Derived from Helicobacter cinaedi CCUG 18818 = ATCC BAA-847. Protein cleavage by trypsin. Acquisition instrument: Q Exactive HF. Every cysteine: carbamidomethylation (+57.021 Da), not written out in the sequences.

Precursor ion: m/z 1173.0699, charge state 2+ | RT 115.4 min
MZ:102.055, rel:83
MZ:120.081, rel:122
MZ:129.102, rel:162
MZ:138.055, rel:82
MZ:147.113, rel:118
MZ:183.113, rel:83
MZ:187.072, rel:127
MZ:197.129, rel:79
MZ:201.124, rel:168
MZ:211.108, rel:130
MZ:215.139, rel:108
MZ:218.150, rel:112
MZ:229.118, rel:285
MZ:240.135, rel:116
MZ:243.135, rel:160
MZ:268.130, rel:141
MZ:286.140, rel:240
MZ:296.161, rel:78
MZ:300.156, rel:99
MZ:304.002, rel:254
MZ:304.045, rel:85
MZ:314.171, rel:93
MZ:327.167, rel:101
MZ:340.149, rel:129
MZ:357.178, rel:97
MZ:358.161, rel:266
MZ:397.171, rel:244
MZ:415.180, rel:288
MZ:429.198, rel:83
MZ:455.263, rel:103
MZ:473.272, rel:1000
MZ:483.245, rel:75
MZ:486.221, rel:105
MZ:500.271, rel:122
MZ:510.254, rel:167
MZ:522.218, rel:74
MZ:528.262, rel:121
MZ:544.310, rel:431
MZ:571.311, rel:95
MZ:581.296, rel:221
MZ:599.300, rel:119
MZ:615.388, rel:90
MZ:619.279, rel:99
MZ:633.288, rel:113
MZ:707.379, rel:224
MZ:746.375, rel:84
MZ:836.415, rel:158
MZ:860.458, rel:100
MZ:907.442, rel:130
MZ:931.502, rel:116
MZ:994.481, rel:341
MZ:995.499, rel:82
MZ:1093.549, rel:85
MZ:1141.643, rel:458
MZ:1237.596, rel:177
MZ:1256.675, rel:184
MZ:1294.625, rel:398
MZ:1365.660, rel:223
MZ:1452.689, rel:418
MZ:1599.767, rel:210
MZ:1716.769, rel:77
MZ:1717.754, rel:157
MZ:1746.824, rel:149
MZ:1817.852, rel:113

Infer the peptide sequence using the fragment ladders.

Precursor m/z 1173.0699 at 2+ works out to 2344.125 Da neutral mass.

y ladder (C-terminus first), start = water + proton (19.018):
y1 147.113: +128.095 = K
y2 218.150: +71.037 = A
y(n) 473.272: +255.122 = an unresolved gap
y(n) 544.310: +71.038 = A
y(n) 707.379: +163.069 = Y
y(n) 836.415: +129.036 = E
y(n) 907.442: +71.027 = A
y(n) 994.481: +87.039 = S
y(n) 1093.549: +99.068 = V
y(n) 1237.596: +144.047 = a gap that could be G + S
y(n) 1294.625: +57.029 = G
y(n) 1365.660: +71.035 = A
y(n) 1452.689: +87.029 = S
y(n) 1599.767: +147.078 = F
y(n) 1746.824: +147.057 = F
y(n) 1817.852: +71.028 = A
Interval from the last y ion to the full peptide (MH+): 527.28 = an unresolved gap

Beginning at a proton (1.007), read the b ions from the N-terminus:
b(n) 187.072: +186.065 = a gap that could be W, or A + D, or E + G
b(n) 286.140: +99.068 = V
b(n) 415.180: +129.040 = E
b(n) 528.262: +113.082 = L/I
b(n) 599.300: +71.038 = A
b(n) 746.375: +147.075 = F

So far the sequence reads [186.065 Da]VELAFFSAG[144.047 Da]VSAEYA[255.122 Da]AK, with masses in place of the unread parts. I and L are not distinguished.

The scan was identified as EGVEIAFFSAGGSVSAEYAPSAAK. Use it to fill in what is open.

- EG: calculated 186.064, observed 186.065
- GS: calculated 144.053, observed 144.047
- PSA: calculated 255.122, observed 255.122
The peptide's calculated mass is 2344.122 Da.

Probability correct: 99%
Peak assignments:
m/z 102.06: a1
m/z 120.08: imm. F
m/z 129.10: y1-H2O
m/z 147.11: y1
m/z 187.07: b2
m/z 201.12: y2-NH3
m/z 211.11: int. VE-H2O
m/z 215.14: int. EI-CO
m/z 218.15: y2
m/z 229.12: int. VE
m/z 243.14: int. EI
m/z 268.13: b3-H2O
m/z 286.14: b3
m/z 296.16: int. EIA-H2O
m/z 314.17: int. EIA
m/z 327.17: int. APSA
m/z 397.17: b4-H2O
m/z 415.18: b4
m/z 455.26: y5-H2O
m/z 473.27: y5
m/z 500.27: a5
m/z 510.25: b5-H2O
m/z 528.26: b5
m/z 544.31: y6
m/z 571.31: a6
m/z 581.30: b6-H2O
m/z 599.30: b6
m/z 707.38: y7
m/z 746.38: b7
m/z 836.42: y8
m/z 907.44: y9
m/z 994.48: y10
m/z 1093.55: y11
m/z 1237.60: y13
m/z 1294.63: y14
m/z 1365.66: y15
m/z 1452.69: y16
m/z 1599.77: y17
m/z 1746.82: y18
m/z 1817.85: y19